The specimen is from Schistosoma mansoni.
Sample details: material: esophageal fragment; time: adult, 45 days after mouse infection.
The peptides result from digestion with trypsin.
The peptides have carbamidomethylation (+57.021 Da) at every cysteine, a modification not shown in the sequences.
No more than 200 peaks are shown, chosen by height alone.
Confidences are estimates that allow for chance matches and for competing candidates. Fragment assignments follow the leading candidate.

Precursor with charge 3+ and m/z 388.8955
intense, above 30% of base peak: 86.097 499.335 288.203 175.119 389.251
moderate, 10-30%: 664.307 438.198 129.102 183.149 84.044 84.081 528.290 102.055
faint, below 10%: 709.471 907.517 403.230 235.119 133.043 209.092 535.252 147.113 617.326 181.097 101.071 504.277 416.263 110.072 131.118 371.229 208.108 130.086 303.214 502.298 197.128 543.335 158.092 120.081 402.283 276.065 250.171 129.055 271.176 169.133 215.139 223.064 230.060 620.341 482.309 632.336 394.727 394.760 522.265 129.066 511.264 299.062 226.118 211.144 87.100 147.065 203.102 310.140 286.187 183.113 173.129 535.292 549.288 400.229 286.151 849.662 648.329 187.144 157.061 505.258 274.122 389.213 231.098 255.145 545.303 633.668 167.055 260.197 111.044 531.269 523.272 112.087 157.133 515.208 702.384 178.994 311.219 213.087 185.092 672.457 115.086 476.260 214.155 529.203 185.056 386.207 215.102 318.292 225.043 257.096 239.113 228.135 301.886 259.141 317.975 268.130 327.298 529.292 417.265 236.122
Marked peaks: 84.044 (imm. E-18) | 84.081 (imm. K-17) | 86.097 (imm. L/I) | 87.100 (imm. L/I+i) | 101.071 (a1) | 102.055 (imm. E) | 112.087 (imm. R-17) | 158.092 (y1-17) | 169.133 (int(PV-28)) | 175.119 (y1) | 183.149 (int(PI-28)) | 197.128 (int(PV)) | 203.102 (int(TE-28)) | 208.108 (b2-18) | 209.092 (b2-17) | 211.144 (int(PI)) | 213.087 (int(TE-18)) | 226.118 (b2) | 231.098 (int(TE)) | 250.171 (y4(2+)) | 286.187 (y2-17) | 303.214 (y2) | 310.140 (b3-17) | 402.283 (y3) | 438.198 (b4-18) | 482.309 (y4-17) | 499.335 (y4) | 535.252 (b5-18) | 648.329 (b6-18) | 709.471 (y6)
Candidate peptides:
  QPTEPIPVKR | 99%
PTMs: none
Chemical formula: C52H89N15O15
Theoretical neutral mass: 1163.6663 Da
Bond coverage: 6 of 9
From protein: Putative eukaryotic translation initiation factor 4e-binding protein (G4VLC5)
Protein positions: 4-13
Observed mass: 1163.665 Da
Residues the ladder does not order: Q1-P2, T3-E4, P5-I6